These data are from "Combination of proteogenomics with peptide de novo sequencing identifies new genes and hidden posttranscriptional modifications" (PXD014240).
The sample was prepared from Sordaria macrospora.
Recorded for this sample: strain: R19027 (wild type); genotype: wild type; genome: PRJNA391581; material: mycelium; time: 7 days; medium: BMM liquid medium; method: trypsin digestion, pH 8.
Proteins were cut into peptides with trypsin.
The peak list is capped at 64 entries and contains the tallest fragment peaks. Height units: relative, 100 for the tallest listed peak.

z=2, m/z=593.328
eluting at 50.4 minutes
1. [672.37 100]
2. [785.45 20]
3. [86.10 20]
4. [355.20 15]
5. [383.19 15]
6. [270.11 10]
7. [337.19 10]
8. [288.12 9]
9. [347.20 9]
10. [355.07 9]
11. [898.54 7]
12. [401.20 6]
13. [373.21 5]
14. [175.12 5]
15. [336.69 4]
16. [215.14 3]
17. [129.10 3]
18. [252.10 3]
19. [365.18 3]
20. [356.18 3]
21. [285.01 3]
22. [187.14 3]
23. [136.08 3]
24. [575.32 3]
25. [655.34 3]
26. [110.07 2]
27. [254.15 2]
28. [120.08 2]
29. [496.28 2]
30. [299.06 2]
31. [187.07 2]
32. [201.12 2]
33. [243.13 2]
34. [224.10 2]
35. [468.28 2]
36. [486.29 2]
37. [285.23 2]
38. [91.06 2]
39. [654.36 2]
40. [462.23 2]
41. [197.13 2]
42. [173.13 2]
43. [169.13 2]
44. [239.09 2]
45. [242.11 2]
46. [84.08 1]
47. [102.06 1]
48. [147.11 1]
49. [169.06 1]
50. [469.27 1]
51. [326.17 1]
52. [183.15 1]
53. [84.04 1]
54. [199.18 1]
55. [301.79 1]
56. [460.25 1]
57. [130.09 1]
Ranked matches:
1. EGTIIPLDTAR [very high]
Modified residues: none | Formula: C51H88N14O18 | Calculated monoisotopic mass: 1184.6401 Da | Matched intensity: 72% | Backbone bonds with an ion: 8 of 10 | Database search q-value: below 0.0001 | From protein: alpha-glucosidase (SMACR_08406, A0A8S8ZKS2) | Location: 1039-1049 | Precursor neutral mass: 1184.641 Da | Stretches of unproven order: E1-G2, T9-A10
Ions assigned: imm. E-H2O at 84.04 | imm. L/I at 86.10 | a1 at 102.06 | b2-H2O at 169.06 | y1 at 175.12 | b2 at 187.07 | int(TI-CO) at 187.14 | int(TI-H2O) at 197.13 | int(TI) at 215.14 | b3-H2O at 270.11 | b3 at 288.12 | int(PLD) at 326.17 | y6²⁺ at 336.69 | y3 at 347.20 | a4 at 373.21 | b4-H2O at 383.19 | b4 at 401.20 | y4 at 462.23 | b5-H2O at 496.28 | y5 at 575.32 | y6-H2O at 654.36 | y6-NH3 at 655.34 | y6 at 672.37 | y7 at 785.45 | y8 at 898.54